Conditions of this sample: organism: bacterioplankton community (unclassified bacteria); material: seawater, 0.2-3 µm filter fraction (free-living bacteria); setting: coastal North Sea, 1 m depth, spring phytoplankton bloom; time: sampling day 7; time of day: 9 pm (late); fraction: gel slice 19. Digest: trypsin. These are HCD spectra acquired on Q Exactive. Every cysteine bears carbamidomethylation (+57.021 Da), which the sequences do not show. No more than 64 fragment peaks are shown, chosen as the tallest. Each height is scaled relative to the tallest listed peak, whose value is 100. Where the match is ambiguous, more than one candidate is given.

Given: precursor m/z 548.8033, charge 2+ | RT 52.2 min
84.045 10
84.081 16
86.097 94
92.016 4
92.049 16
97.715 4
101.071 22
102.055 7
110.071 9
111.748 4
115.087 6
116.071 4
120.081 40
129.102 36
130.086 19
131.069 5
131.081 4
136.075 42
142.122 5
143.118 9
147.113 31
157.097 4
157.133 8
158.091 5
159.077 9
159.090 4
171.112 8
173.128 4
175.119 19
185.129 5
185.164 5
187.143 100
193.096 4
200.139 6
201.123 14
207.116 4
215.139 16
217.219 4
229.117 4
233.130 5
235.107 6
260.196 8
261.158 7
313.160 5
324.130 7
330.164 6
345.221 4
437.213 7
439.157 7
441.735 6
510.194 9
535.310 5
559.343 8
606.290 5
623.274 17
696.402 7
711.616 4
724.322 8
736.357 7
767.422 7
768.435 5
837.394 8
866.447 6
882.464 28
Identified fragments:
147.113 → y1
260.196 → y2
559.343 → y5
696.402 → y6
882.464 → y8
441.735 → y8++
215.139 → b2
330.164 → b3
724.322 → b7
129.102 → y1-H2O
130.086 → y1-NH3
187.143 → a2
157.133 → int(AL-CO)
185.129 → int(AL)
201.123 → int(ID-CO)
229.117 → int(ID)
324.130 → int(DAH)
437.213 → int(IDAH)
439.157 → int(DAHD)
84.081 → Imm-K-NH3
86.097 → Imm-L/I
110.071 → Imm-H
Candidate: TIDAHDALLK
ID confidence: 99%
Mods: none
Theoretical neutral mass: 1095.5924 Da
Mass error: -0.3 ppm
Observed mass: 1095.592 Da
Order taken from the database: T1-I2, D6-A7